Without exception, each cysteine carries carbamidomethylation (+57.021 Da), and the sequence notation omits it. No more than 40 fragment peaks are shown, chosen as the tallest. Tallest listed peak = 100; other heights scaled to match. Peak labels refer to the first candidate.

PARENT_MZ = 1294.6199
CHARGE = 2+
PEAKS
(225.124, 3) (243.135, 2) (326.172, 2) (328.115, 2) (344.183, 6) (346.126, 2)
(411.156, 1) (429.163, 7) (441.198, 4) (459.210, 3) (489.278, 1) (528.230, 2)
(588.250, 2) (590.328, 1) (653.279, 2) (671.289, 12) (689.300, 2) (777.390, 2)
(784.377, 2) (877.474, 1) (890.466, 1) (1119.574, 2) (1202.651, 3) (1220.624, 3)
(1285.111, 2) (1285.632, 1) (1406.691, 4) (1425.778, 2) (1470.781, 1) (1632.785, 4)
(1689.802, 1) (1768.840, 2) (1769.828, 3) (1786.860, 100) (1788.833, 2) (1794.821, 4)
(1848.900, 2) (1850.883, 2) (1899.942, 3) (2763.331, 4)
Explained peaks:
489.28	y5
590.33	y6 +T
877.47	y9 +SSL
1119.57	y11 +QN
1220.62	y12 +T
1406.69	y14 +GE
1632.79	y16 +PE
1689.80	y17 +G
1786.86	y18 +P
1899.94	y19 +I
243.14	b2 +[Acetyl]-TV
344.18	b3 +T
459.21	b4 +D
588.25	b5 +E
689.30	b6 +T
1768.84	y18-H2O
1769.83	y18-NH3
225.12	b2-H2O
326.17	b3-H2O
441.20	b4-H2O
671.29	b6-H2O
784.38	b7-H2O
328.12	internal-TDE-H2O
346.13	internal-TDE
Proposed peptides:
1. [Acetyl]-TVTDETIPGPEGETQNSSLTTAAAR: 99%
Formula: C106H174N30O45 | Monoisotopic mass: 2587.2249 Da | Share of listed intensity explained: 80% | Backbone bonds with an ion: 14 of 24 | Protein match: Major membrane protein I (mmpI2, A0ABY3YUV1) | Position in protein: 2-26 | Order not fixed by the main ion series: T1-V2, P10-E11, G12-E13, Q15-N16, S17-L19, T21-R25

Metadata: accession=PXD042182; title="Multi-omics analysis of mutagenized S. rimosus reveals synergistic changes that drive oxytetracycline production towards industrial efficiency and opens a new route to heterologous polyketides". Organism: Streptomyces rimosus subsp. rimosus. Multi-omics comparison of wild-type Streptomyces rimosus with a classical-mutagenesis oxytetracycline hyperproducer, and a derivative in which the oxytetracycline cluster was deleted, grown in mannitol minimal medium. Label-free proteomes were taken during the oxytetracycline production phase (24 h) in biological triplicates. The runs here are MaxQuant peak-list partitions that each contain spectra from all samples. Sample details: material: cells. Digestion enzyme: trypsin. Acquired on Q Exactive HF. Charge deconvolution was applied to those fragments whose charge was readable.